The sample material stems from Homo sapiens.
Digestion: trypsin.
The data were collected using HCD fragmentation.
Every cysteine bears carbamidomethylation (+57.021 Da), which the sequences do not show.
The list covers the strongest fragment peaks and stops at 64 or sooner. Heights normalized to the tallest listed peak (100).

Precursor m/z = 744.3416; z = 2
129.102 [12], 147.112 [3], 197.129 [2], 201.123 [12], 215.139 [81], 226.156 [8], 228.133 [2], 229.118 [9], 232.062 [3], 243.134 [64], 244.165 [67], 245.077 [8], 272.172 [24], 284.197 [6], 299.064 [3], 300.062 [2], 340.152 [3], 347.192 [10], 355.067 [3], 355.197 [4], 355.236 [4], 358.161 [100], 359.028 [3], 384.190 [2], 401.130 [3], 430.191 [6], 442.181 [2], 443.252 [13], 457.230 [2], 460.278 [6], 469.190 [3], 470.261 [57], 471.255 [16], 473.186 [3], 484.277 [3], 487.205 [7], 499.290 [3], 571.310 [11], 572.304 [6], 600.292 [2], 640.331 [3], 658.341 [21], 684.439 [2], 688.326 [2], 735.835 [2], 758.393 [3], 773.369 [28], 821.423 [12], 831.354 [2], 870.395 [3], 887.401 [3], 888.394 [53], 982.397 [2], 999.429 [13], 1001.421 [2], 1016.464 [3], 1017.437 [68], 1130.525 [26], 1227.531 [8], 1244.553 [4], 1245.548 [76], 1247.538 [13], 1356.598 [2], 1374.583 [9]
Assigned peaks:
| m/z | ion |
|---|---|
| 147.112 | y1 +K |
| 244.165 | y2 +P |
| 470.261 | y4 +PE |
| 571.310 | y5 +T |
| 658.341 | y6 +S |
| 773.369 | y7 +N[Deamidated] |
| 888.394 | y8 +D |
| 1017.437 | y9 +E |
| 1130.525 | y10 +L |
| 1245.548 | y11 +D |
| 1374.583 | y12 +E |
| 243.134 | b2 +LE |
| 358.161 | b3 +D |
| 600.292 | b5 +LE |
| 129.102 | y1-18 |
| 226.156 | y2-18 |
| 355.197 | y3-18 |
| 640.331 | y6-18 |
| 999.429 | y9-18 |
| 1227.531 | y11-18 |
| 340.152 | b3-18 |
| 215.139 | a2 |
| 201.123 | int. DL-28 |
| 229.118 | int. DL |
| 245.077 | int. ED |
| 473.186 | int. DLED |
| 487.205 | int. EDLE |
Top candidate: LEDLEDN[Deamidated]STPEPK
Assignment confidence: very strong
Elemental formula: C62H98N14O28
Matched intensity: 80%
Bond coverage: 11 of 12
Taxon: Homo sapiens
Neutral mass: 1486.669 Da
Order not fixed by the main ion series: P10-E11